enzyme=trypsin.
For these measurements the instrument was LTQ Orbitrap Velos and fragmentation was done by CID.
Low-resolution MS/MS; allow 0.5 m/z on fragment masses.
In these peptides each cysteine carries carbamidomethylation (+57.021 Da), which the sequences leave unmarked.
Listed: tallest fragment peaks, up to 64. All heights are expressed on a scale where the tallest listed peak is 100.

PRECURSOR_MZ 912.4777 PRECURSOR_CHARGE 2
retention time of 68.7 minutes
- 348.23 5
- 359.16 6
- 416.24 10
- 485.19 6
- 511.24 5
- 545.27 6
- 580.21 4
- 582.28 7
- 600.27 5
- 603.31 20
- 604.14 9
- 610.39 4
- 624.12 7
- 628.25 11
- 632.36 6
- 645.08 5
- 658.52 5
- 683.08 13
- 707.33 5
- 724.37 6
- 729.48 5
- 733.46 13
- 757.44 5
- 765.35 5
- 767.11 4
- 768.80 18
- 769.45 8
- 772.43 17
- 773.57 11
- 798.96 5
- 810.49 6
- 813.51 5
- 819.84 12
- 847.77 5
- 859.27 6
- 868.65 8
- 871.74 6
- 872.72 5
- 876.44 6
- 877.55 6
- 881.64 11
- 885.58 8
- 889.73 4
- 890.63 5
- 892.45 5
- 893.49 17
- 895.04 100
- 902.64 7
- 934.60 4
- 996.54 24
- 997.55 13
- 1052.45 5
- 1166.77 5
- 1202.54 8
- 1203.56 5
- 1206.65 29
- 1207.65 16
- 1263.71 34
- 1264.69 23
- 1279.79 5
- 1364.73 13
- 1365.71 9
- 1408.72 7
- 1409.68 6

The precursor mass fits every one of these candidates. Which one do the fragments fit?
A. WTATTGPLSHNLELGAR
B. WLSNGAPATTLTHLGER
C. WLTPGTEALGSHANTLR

Select A (WTATTGPLSHNLELGAR). Matched b and y ion counts: 19 for A, 1 for B and 3 for C.

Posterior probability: 0.99
Peaks accounted for: 359.16 is b3, 416.24 is y4, 545.27 is y5, 600.27 is b6-H2O, 632.36 is y12 2+, 658.52 is y6, 683.08 is y13 2+, 733.46 is y14 2+, 768.80 is y15 2+, 772.43 is y7, 773.57 is y7 13C, 819.84 is y16 2+, 892.45 is y8-NH3, 996.54 is y9, 997.55 is y9 13C, 1052.45 is b10, 1206.65 is y11, 1207.65 is y11 13C, 1263.71 is y12, 1264.69 is y12 13C, 1279.79 is b12, 1364.73 is y13, 1365.71 is y13 13C, 1408.72 is b13, 1409.68 is b13 13C